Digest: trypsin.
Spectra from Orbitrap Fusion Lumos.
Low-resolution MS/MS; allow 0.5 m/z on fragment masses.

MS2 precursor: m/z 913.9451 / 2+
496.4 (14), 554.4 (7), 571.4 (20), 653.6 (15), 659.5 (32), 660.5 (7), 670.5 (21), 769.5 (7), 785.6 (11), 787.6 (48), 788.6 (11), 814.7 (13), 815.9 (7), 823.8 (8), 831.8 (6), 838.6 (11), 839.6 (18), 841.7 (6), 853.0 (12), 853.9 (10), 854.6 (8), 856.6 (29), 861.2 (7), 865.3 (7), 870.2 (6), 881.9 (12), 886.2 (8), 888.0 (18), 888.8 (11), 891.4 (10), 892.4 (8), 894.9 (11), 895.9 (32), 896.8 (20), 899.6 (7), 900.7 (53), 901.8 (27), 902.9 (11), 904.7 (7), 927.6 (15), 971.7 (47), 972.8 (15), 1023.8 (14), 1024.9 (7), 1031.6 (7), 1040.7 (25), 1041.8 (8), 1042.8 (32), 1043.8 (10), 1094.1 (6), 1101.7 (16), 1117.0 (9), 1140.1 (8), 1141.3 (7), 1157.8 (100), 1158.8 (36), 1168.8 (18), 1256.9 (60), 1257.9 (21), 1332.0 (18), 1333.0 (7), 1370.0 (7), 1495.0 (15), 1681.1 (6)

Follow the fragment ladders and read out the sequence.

Taking the precursor at m/z 913.9451 with its charge of 2+, we get a neutral mass of 1825.876 Da.

y ladder (C-terminus first), start = water + proton (19.018):
y ion 496.4: +477.4 = an unassigned stretch
y ion 659.5: +163.1 = Y
y ion 787.6: +128.1 = K/Q
y ion 900.7: +113.1 = L/I
y ion 971.7: +71.0 = A
y ion 1042.8: +71.1 = A
y ion 1157.8: +115.0 = D
y ion 1256.9: +99.1 = V
y ion 1370.0: +113.1 = L/I
What remains between the final y ion and the whole peptide (MH+)? 456.9 = an unassigned stretch

b ions: N-terminus first, starting mass one proton (1.007):
b ion 571.4: +570.4 = an unassigned stretch
b ion 670.5: +99.1 = V
b ion 785.6: +115.1 = D
b ion 856.6: +71.0 = A
b ion 927.6: +71.0 = A
b ion 1040.7: +113.1 = L/I
b ion 1168.8: +128.1 = K/Q
b ion 1495.0: +326.2 = a mass that would fit Y + Y
b ion 1681.1: +186.1 = possibly W, or A + D, or E + G, or S + V
From: last b ion; to: whole peptide (MH+ - H2O); difference: 127.8 = K/Q

From b 1495.0, y 496.4 and the neutral mass: 163.5 = Y

The steps fix <gap 456.9>LVDAAL(K/Q)YY<gap 186.1>(K/Q), where a mass stands for residues that they leave open. I and L are not distinguished.

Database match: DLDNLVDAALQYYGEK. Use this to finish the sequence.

DLDN weighs 457.181, for the gap of 456.9.
GE weighs 186.064, for the gap of 186.1.
Total: 1825.873 Da calculated, 1825.876 Da from the precursor.

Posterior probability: 0.99
Annotated peaks: 1157.8: y10 | 1256.9: y11 | 900.7: y7 | 787.6: y6 | 971.7: y8 | 1158.8: y10 M+1 | 1042.8: y9 | 659.5: y5 | 856.6: b8 | 901.8: y7 M+1 | 1040.7: b10 | 670.5: b6 | 1257.9: y11 M+1 | 571.4: b5 | 1168.8: b11 | 839.6: b8-NH3 | 927.6: b9 | 1495.0: b13 | 653.6: b6-NH3 | 972.8: y8 M+1 | 496.4: y4 | 788.6: y6 M+1 | 838.6: b8-H2O | 785.6: b7 | 1043.8: y9 M+1 | 1041.8: b10 M+1 | 769.5: y6-H2O | 1370.0: y12 | 554.4: b5-NH3 | 899.6: a9 | 660.5: y5 M+1 | 1681.1: b15